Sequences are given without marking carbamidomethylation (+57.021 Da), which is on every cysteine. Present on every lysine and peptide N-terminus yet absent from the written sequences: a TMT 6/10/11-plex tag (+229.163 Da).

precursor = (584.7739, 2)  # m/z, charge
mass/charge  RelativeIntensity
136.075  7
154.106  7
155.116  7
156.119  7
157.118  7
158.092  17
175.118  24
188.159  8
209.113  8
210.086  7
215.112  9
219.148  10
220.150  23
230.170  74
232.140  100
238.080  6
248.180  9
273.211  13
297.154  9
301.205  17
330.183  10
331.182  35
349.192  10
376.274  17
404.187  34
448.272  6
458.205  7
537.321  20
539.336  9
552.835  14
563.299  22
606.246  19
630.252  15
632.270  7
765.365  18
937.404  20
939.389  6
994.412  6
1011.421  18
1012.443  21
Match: AFDSDGDGR
Probability correct: 0.99
Formula: C45[13C]4H74N13[15N]O19; Calculated monoisotopic mass: 1167.5359 Da; Error: -2.3 ppm; Explained intensity: 55%; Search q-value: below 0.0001; Source protein: EF-hand calcium-binding domain-containing protein 14 (EFCAB14, O75071); Measured neutral mass: 1167.533 Da; Order not fixed by the main ion series: S4-D5, G6-D7
Identified fragments:
175.118	y1+
232.140	y2+
404.187	y4+
606.246	y6+
301.205	b1+
448.272	b2+
563.299	b3+
765.365	b5+
937.404	b7+
158.092	y1-NH3+
215.112	y2-NH3+
273.211	a1+
230.170	intact tag

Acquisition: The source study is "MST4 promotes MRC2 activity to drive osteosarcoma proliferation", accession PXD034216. The sample originates from Homo sapiens. Sample details: strain: SaOS-2; material: osteosarcoma cells; tmt mix: MST4 overexpression and empty vector control, three replicates each. Cleaved with trypsin. The peptide ions were fragmented by HCD; the mass spectrometer was Orbitrap Fusion.